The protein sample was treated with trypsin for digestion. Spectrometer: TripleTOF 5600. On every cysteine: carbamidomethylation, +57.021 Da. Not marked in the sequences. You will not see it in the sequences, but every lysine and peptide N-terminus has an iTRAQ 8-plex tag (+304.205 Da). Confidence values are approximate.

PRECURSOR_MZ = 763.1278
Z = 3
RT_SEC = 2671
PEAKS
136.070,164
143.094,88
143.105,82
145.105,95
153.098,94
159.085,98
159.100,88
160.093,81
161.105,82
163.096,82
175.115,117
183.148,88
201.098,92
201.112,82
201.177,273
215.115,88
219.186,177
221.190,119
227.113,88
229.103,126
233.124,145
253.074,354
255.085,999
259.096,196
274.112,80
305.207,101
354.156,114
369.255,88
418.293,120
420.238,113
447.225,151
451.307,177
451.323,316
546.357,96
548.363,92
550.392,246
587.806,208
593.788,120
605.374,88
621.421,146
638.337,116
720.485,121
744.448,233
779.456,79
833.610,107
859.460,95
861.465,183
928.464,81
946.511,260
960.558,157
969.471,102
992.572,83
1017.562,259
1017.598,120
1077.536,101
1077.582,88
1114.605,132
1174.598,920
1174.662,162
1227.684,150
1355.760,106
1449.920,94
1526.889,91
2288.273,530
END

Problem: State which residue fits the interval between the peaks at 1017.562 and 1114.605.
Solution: Measured gap 97.043 versus residue mass 97.053: a match to proline (P).

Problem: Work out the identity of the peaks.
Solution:
ion	m/z
y1	451.323
y2	550.392
y3	621.421
y4	720.485
b1	418.293
b6	861.465
b8	1017.562
b9	1114.605
b10	1227.684
b12	1355.760

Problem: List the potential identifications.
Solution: IAAGEDVGPLAGVLVAVK
Confidence: confident

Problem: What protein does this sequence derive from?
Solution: Glutamyl-tRNA(Gln) amidotransferase subunit A, chloroplastic/mitochondrial (GATA, A0A445EUX0), residues 101 to 118.

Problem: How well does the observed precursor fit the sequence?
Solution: Theoretical m/z = 763.1330, thus error = -6.8 ppm.

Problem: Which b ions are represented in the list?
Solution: b1, b6, b8, b9, b10 and b12.

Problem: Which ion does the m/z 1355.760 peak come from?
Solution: Peak m/z 1355.760 -> b12: the first 12 residues (IAAGEDVGPLAG), charge 1+.